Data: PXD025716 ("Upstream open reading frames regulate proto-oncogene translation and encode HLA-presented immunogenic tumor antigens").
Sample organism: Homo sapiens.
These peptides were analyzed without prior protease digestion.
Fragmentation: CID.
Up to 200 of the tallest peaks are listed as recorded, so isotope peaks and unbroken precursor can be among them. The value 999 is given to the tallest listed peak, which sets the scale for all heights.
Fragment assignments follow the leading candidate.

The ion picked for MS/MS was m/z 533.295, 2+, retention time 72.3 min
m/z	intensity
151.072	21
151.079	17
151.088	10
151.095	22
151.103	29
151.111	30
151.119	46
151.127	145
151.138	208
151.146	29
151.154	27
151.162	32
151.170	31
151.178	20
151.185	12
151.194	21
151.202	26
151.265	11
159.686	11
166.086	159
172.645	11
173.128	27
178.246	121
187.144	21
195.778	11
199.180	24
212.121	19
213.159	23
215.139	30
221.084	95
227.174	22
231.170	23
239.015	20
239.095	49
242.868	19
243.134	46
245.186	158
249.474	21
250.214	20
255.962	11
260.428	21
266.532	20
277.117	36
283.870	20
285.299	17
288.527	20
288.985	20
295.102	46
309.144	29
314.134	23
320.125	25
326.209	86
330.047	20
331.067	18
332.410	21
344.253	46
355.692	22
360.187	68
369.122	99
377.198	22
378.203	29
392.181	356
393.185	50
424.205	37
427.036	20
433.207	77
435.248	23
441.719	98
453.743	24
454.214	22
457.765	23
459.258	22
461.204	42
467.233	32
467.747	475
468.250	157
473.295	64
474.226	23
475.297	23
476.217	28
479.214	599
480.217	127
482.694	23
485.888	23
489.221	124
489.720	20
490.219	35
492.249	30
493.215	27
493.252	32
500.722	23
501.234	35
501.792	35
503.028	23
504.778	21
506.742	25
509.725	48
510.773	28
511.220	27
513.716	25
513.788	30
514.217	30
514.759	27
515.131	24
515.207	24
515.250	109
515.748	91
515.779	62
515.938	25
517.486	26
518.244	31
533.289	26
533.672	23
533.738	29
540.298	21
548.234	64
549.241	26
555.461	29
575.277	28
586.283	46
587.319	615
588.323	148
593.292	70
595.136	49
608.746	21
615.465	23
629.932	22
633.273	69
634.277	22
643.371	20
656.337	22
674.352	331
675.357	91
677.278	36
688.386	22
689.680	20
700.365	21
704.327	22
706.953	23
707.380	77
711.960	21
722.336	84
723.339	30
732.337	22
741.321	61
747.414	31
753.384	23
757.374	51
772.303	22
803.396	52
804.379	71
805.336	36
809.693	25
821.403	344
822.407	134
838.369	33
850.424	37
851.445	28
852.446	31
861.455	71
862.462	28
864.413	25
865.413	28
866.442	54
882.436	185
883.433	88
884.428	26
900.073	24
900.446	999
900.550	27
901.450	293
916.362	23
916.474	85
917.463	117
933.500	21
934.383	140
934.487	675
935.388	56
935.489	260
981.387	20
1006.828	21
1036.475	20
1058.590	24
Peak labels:
ion	m/z
y2	245.186
y3	344.253
y4	473.295
y6	688.386
y7	851.445
b2	215.139
b3	378.203
b4	492.249
b5	593.292
b6	722.336
b7	821.403
b8	934.487
y2-18	227.174
b3-18	360.187
b5-18	575.277
b6-18	704.327
b7-18	803.396
b7-17	804.379
b8-18	916.474
b8-17	917.463
a2	187.144
b6 M+1	723.339
b7 M+1	822.407
b8 M+1	935.489
Proposed peptide: TLYNTEVLL
ID confidence: very high, 99%
PTMs: none; Elemental formula: C49H80N10O16; Calculated monoisotopic mass: 1064.5754 Da; Share of listed intensity explained: 20%; From protein: Friend leukemia integration 1 transcription factor (FLI1, Q01543); Protein positions: 180-188; Precursor neutral mass: 1064.575 Da; Order not shown by the fragments: T1-L2
Looks chimeric with: LPTFQSPEF, charge 2, m/z 533.27; its peaks: y1 166.086, y3 392.181, b4 459.258, y4 479.214, b5 587.319, b6 674.352, b8 900.446